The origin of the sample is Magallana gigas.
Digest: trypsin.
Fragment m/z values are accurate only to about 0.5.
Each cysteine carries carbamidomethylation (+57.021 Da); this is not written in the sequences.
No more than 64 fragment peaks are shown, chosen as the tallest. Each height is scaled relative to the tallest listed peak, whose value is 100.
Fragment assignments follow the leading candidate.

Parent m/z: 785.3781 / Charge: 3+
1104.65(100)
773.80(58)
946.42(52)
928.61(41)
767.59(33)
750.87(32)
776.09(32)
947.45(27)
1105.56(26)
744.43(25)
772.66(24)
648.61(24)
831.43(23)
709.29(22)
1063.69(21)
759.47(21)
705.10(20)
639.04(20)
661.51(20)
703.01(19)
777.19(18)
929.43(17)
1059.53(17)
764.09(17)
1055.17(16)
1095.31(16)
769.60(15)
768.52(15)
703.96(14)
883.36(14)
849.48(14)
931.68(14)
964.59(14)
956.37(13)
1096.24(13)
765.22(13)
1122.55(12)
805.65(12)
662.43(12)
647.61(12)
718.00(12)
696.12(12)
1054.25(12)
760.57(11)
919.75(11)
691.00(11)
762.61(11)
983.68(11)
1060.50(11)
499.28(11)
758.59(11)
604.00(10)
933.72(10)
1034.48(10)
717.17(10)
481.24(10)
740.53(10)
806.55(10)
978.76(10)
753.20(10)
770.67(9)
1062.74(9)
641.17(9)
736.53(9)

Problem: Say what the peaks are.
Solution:
744.43  y7
831.43  y8
946.42  y9
1059.53  y10
604.00  y11++
849.48  y15++
928.61  y17++
499.28  b5
1034.48  b10
705.10  b13++
762.61  b14++
1055.17  b20++
1104.65  b21++
481.24  b5-H2O
947.45  y9 iso1
1060.50  y10 iso1

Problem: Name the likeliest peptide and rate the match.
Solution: DNPTAGTTYLNFIDSPNTDAVK
Match probability: 99%

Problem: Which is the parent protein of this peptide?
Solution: FAD-binding FR-type domain-containing protein (A0A8W8JC22), residues 148 to 169.

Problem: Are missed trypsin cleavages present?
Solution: No, none.

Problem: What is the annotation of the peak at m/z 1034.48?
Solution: m/z 1034.48 is due to b10, that is, the first 10 residues (DNPTAGTTYL), charge 1+.

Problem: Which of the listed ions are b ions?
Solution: b5, b10, b13, b14, b20 and b21.